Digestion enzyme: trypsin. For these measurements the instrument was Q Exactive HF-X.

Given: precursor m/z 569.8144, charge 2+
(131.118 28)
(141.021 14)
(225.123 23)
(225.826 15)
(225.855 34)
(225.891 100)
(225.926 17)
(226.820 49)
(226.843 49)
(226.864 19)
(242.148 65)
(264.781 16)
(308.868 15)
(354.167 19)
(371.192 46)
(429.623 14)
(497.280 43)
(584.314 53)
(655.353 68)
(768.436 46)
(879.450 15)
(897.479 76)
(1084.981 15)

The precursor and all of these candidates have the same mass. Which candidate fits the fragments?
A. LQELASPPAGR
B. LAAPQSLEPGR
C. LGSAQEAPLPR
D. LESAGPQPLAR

LQELASPPAGR (A).

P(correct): 0.99
What each peak is:
| m/z | ion |
|---|---|
| 225.123 | b2-NH3+ |
| 242.148 | b2+ |
| 354.167 | b3-NH3+ |
| 371.192 | b3+ |
| 497.280 | y5+ |
| 584.314 | y6+ |
| 655.353 | y7+ |
| 768.436 | y8+ |
| 897.479 | y9+ |